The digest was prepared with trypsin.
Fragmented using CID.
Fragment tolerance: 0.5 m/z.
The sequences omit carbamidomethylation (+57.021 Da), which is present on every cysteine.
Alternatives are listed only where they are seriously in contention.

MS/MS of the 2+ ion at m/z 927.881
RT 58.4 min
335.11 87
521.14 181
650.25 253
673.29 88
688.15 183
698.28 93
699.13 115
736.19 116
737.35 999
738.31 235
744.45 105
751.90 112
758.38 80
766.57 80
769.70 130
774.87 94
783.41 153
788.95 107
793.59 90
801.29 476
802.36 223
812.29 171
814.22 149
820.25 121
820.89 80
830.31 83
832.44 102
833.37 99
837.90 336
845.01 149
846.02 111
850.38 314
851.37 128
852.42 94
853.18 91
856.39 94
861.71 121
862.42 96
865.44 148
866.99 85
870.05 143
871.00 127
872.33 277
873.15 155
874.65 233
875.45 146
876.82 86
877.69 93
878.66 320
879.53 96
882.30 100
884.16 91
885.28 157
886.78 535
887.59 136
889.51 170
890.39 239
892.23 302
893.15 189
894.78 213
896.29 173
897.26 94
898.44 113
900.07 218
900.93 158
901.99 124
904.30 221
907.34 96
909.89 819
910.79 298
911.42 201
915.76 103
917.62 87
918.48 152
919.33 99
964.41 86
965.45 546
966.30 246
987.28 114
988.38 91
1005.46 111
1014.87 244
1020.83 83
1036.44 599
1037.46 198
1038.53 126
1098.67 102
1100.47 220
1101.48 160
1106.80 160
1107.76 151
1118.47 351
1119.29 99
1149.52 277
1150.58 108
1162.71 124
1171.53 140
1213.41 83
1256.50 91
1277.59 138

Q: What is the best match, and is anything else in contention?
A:
* ECCQQLADISEWCR [99%]

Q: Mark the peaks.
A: y2 335.11, y3 521.14, y4 650.25, b5-H2O 688.15, y5 737.35, y5 M+1 738.31, b6-H2O 801.29, y6 850.38, y6 M+1 851.37, b7-H2O 872.33, b7-H2O M+1 873.15, b7 890.39, y7 965.45, y7 M+1 966.30, b8 1005.46, y8 1036.44, y8 M+1 1037.46, b9-H2O 1100.47, b9-H2O M+1 1101.48, b9 1118.47, b9 M+1 1119.29, y9 1149.52, y9 M+1 1150.58, y10 1277.59

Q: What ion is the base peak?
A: Peak m/z 737.35 -> y5: the last 5 residues (SEWCR), charge 1+.

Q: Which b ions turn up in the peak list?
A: b7, b8 and b9.